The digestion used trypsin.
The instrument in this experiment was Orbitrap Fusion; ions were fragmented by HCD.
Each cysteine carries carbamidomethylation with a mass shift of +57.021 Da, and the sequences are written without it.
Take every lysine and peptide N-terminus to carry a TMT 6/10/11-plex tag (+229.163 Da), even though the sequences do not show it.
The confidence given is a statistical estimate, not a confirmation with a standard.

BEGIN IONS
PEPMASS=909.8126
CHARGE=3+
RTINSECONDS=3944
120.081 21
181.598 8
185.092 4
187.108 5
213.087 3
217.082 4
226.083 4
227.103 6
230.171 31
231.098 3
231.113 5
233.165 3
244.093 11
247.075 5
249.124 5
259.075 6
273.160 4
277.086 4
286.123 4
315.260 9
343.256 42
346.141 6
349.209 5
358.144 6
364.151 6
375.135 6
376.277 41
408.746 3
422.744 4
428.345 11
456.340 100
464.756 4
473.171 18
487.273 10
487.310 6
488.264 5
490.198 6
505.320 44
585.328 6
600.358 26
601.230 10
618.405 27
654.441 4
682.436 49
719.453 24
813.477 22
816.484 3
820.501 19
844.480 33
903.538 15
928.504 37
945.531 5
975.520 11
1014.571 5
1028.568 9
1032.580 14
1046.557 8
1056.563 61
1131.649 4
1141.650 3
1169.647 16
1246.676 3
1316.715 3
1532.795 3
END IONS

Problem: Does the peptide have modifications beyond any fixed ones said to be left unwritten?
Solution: Yes. Reportable: oxidation on M14.

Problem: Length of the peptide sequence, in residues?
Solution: It contains 19 residues.

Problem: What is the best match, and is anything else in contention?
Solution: LIPEMDQIFTDVEM(+15.99)TTLEK
Confidence: 0.99

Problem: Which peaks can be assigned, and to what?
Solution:
mz,ion
120.081,imm F
217.082,int TD
227.103,int PE
230.171,cleaved tag
231.113,int FT-H2O
244.093,int DQ
247.075,int MD
249.124,int FT
259.075,int EM(+15.99)-H2O
277.086,int EM(+15.99)
315.260,a1
343.256,b1
346.141,int FTD-H2O
358.144,int PEM
364.151,int FTD
375.135,int MDQ
376.277,y1
428.345,a2
456.340,b2
473.171,int PEMD
487.310,y2-H2O
505.320,y2
601.230,int PEMDQ
618.405,y3
654.441,a4
682.436,b4
719.453,y4
813.477,b5
820.501,y5
903.538,y6-CH4SO
928.504,b6
1028.568,a7
1032.580,y7-CH4SO
1056.563,b7
1131.649,y8-CH4SO
1141.650,a8
1169.647,b8
1246.676,y9-CH4SO
1316.715,b9
1532.795,b11

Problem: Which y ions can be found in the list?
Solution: y1, y2, y3, y4 and y5.

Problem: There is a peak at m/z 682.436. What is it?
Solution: That's b4 at m/z 682.436, in other words the first 4 residues (LIPE), charge 1+.

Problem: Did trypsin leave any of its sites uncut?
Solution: None were missed.